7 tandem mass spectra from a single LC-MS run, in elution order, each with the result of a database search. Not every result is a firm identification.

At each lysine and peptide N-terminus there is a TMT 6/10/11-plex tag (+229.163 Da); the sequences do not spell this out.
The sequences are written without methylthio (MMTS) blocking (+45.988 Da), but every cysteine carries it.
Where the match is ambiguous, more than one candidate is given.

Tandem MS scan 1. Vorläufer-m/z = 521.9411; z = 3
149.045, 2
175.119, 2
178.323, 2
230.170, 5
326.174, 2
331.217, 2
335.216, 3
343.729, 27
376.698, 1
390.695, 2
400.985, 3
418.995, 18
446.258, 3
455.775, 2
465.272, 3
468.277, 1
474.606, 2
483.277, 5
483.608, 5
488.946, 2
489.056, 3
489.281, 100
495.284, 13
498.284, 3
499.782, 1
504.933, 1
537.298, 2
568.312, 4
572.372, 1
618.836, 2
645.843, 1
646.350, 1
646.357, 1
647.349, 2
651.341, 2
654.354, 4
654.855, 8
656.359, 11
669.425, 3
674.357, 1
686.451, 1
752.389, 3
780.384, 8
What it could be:
#1 THS(ph)NEPGKR	99%
Monoisotopic mass: 1562.7972 Da | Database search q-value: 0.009 | Protein match: E3 ubiquitin-protein ligase makorin-2 (Mkrn2, Q9ERV1) | Location: 94-102 | Stretches of unproven order: N4-E5, P6-K8
Peak labels: 175.119 (y1 +R), 686.451 (y4 +PGK), 343.729 (y4²⁺), 465.272 (y6²⁺ +NE), 331.217 (b1 +T), 468.277 (b2 +H), 572.372 (y3-NH3), 669.425 (y4-NH3), 335.216 (y4-NH3²⁺), 499.782 (y7-H3PO4²⁺), 568.312 (y8-H3PO4²⁺), 537.298 (b3-H3PO4), 651.341 (b4-H3PO4), 326.174 (b4-H3PO4²⁺), 780.384 (b5-H3PO4), 390.695 (b5-H3PO4²⁺), 646.357 (b8-H3PO4²⁺), 489.281 (precursor-H3PO4³⁺), 230.170 (intact tag)

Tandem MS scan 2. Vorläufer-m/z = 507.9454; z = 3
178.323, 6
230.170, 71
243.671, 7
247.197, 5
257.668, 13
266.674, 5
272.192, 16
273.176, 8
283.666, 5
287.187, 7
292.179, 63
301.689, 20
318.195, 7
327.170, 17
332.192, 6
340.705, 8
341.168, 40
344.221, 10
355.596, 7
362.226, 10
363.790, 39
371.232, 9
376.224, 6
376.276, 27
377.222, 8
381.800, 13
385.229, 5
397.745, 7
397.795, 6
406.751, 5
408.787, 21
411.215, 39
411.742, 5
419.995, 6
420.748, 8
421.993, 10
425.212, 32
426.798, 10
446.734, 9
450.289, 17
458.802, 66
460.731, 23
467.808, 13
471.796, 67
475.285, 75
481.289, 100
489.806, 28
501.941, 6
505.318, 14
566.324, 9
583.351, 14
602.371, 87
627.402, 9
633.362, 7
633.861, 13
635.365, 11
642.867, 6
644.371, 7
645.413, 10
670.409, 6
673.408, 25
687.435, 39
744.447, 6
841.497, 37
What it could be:
#1 QRS(ph)PAAPEK	95%
Monoisotopic mass: 1520.8118 Da | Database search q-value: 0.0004 | Protein match: Cytosolic endo-beta-N-acetylglucosaminidase (Engase, Q8BX80) | Location: 14-22 | Stretches of unproven order: Q1-R2
Peak labels: 376.276 (y1 +K), 505.318 (y2 +E), 602.371 (y3 +P), 301.689 (y3²⁺), 673.408 (y4 +A), 744.447 (y5 +A), 841.497 (y6 +P), 257.668 (b2²⁺ +QR), 341.168 (b3²⁺ +S(ph)), 425.212 (b5²⁺ +PA), 460.731 (b6²⁺ +A), 583.351 (b3-H3PO4), 292.179 (b3-H3PO4²⁺), 340.705 (b4-H3PO4²⁺), 376.224 (b5-H3PO4²⁺), 411.742 (b6-H3PO4²⁺), 475.285 (precursor-H3PO4³⁺), 501.941 (precursor-H2O³⁺), 230.170 (intact tag)

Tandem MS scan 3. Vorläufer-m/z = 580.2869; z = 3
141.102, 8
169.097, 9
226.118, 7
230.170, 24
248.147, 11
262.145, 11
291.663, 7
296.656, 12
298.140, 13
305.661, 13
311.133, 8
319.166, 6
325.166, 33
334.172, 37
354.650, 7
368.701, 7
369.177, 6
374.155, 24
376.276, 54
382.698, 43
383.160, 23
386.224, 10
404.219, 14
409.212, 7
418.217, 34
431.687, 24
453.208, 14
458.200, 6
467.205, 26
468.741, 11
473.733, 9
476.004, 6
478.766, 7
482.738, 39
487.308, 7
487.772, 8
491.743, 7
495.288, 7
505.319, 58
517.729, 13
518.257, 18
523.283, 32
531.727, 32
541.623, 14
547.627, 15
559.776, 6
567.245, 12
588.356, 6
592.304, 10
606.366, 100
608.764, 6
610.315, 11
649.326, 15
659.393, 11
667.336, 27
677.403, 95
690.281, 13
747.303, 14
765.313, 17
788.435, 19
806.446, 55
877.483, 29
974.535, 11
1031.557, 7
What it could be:
#1 S(ph)SHSGPAEATEK	80%
#2 SS(ph)HSGPAEATEK	15%
Protein match: C-type mannose receptor 2 (Mrc2, Q64449) | Location: 1454-1465
Peak labels, assuming the first: 376.276 (y1 +K), 505.319 (y2 +E), 606.366 (y3 +T), 677.403 (y4 +A), 806.446 (y5 +E), 877.483 (y6 +A), 974.535 (y7 +P), 487.772 (y7²⁺), 1031.557 (y8 +G), 311.133 (b3²⁺ +S(ph)SH), 354.650 (b4²⁺ +S), 765.313 (b5 +G), 383.160 (b5²⁺), 431.687 (b6²⁺ +P), 467.205 (b7²⁺ +A), 531.727 (b8²⁺ +E), 567.245 (b9²⁺ +A), 487.308 (y2-H2O), 588.356 (y3-H2O), 659.393 (y4-H2O), 788.435 (y5-H2O), 478.766 (y7-H2O²⁺), 386.224 (b2-H3PO4), 523.283 (b3-H3PO4), 262.145 (b3-H3PO4²⁺), 610.315 (b4-H3PO4), 690.281 (b4-H2O), 305.661 (b4-H3PO4²⁺), 667.336 (b5-H3PO4), 747.303 (b5-H2O), 334.172 (b5-H3PO4²⁺), 374.155 (b5-H2O²⁺), 382.698 (b6-H3PO4²⁺), 418.217 (b7-H3PO4²⁺), 458.200 (b7-H2O²⁺), 482.738 (b8-H3PO4²⁺), 518.257 (b9-H3PO4²⁺), 608.764 (b10-H2O²⁺), 369.177 (a1), 547.627 (precursor-H3PO4³⁺), 141.102 (int. PA-CO), 169.097 (int. PA), 226.118 (int. GPA), 298.140 (int. PAE), 230.170 (intact tag)

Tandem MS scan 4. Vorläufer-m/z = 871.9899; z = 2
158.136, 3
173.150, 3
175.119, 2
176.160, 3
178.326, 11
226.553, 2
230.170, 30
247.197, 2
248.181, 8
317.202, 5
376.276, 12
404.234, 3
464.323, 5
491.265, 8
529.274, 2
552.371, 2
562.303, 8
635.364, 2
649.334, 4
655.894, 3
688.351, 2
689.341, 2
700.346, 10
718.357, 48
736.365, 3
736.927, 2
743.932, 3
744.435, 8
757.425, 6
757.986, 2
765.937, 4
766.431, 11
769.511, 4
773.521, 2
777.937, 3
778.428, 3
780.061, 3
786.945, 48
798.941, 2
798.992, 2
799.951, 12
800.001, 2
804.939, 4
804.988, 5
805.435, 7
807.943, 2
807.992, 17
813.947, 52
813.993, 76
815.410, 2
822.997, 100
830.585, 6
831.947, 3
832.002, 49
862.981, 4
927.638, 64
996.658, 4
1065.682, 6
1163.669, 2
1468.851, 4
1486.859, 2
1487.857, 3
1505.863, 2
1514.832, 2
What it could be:
#1 SSSASS(ph)PPKK	99%
Monoisotopic mass: 1741.9584 Da | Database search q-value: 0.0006 | Protein match: Methyl-CpG-binding protein 2 (Mecp2, Q9Z2D6) | Location: 355-364 | Stretches of unproven order: P8-K9
Peak labels: 376.276 (y1 +K), 830.585 (y3 +PK), 927.638 (y4 +P), 317.202 (b1 +S), 404.234 (b2 +S), 491.265 (b3 +S), 562.303 (b4 +A), 649.334 (b5 +S), 996.658 (y5-H3PO4), 718.357 (b6-H3PO4), 815.410 (b7-H3PO4), 635.364 (b9-H3PO4²⁺), 822.997 (precursor-H3PO4²⁺), 862.981 (precursor-H2O²⁺), 552.371 (int. PPK), 230.170 (intact tag)

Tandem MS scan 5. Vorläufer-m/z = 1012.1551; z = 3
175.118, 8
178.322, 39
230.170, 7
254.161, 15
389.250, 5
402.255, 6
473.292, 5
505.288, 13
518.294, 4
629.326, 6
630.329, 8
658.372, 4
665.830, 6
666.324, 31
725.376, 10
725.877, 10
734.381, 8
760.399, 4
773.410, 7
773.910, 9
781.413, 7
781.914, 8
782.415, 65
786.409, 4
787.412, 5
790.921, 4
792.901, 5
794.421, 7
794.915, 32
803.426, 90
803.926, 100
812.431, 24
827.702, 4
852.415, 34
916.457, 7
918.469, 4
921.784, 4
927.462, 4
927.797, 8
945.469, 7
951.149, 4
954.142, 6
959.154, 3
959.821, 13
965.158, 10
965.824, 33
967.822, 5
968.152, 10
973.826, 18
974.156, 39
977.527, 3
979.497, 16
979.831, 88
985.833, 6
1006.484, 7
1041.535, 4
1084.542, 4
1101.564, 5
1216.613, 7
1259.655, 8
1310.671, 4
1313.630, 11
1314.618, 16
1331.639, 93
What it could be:
#1 TAAGQEESGRDPRPAT(ph)PSGGREETLR	98%
Monoisotopic mass: 3033.4468 Da | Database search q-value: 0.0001 | Protein match: Cystin-1 (Cys1, Q8R4T1) | Location: 40-65 | Stretches of unproven order: T1-A2, G4-Q5, S8-R10, P12-R13, P14-T16, P17-E22, T24-L25
Peak labels: 175.118 (y1 +R), 389.250 (y3 +TL), 518.294 (y4 +E), 1101.564 (y10), 852.415 (y15²⁺), 402.255 (b2 +TA), 473.292 (b3 +A), 658.372 (b5 +GQ), 787.412 (b6 +E), 916.457 (b7 +E), 1216.613 (b10 +SGR), 1331.639 (b11 +D), 666.324 (b11²⁺), 792.901 (b13²⁺ +PR), 629.326 (y5-H2O), 786.409 (y6-NH3), 1084.542 (y10-NH3), 1313.630 (b11-H2O), 1314.618 (b11-NH3), 918.469 (b16-H3PO4²⁺), 979.497 (precursor-H3PO4³⁺), 1006.484 (precursor-NH3³⁺), 230.170 (intact tag)

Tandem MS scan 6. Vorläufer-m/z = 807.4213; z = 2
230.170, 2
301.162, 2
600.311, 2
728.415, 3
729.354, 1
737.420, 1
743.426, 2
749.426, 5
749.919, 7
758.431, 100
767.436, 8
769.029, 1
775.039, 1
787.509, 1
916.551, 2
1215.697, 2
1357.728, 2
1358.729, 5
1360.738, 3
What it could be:
#1 AKEELGEGS(ph)R	90%
Monoisotopic mass: 1612.8227 Da | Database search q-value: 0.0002 | Protein match: Trimeric intracellular cation channel type A (Tmem38a, Q3TMP8) | Location: 281-290 | Stretches of unproven order: A1-E3, L5-E7, G8-R10
Peak labels: 787.509 (b3 +AKE), 916.551 (b4 +E), 1215.697 (b7 +LGE), 301.162 (y3-H3PO4), 600.311 (y6-H3PO4), 729.354 (y7-H3PO4), 758.431 (precursor-H3PO4²⁺), 230.170 (intact tag)

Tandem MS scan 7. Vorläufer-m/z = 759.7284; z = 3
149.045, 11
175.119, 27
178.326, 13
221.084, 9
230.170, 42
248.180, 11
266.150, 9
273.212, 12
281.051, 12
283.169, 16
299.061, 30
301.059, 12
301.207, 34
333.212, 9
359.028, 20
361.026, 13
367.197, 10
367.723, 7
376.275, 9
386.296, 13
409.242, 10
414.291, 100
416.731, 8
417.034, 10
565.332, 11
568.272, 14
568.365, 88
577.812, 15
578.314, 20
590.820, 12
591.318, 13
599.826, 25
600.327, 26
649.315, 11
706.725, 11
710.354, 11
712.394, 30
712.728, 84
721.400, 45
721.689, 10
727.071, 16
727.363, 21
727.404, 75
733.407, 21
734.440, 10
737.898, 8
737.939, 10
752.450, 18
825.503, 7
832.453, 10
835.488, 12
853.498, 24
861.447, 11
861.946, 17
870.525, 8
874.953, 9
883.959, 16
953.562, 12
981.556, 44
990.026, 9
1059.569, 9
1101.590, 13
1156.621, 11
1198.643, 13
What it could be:
#1 ALPGPSTQPPATPTS(ph)PHRR	80%
#2 ALPGPSTQPPATPT(ph)SPHRR	15%
Protein match: Striated muscle-specific serine/threonine-protein kinase (Speg, Q62407) | Location: 323-341
Peak labels, assuming the first: 175.119 (y1 +R), 565.332 (y4 +PHR), 283.169 (y4²⁺), 301.207 (b1 +A), 414.291 (b2 +L), 568.365 (b4 +PG), 752.450 (b6 +PS), 853.498 (b7 +T), 981.556 (b8 +Q), 832.453 (y7-H3PO4), 416.731 (y7-H3PO4²⁺), 1101.590 (y10-H3PO4), 1198.643 (y11-H3PO4), 599.826 (y11-H3PO4²⁺), 734.440 (b6-H2O), 835.488 (b7-H2O), 273.212 (a1), 386.296 (a2), 825.503 (a7), 953.562 (a8), 727.071 (precursor-H3PO4³⁺), 266.150 (int. PPA), 367.197 (int. PPAT), 568.272 (int. PGPSTQ), 230.170 (intact tag), 600.327 (y11-H3PO4²⁺+i)

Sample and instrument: Sample organism: Mus musculus. Experimental condition: strain: C57BL/6J; material: quadriceps muscle; extract: TiO2 phosphopeptide enrichment (acetyl-lysine flow-through); sex: male; mixed groups: young, aged, aged + Corylin, pooled reference. The digestion used trypsin. Acquisition instrument: Orbitrap Fusion Lumos.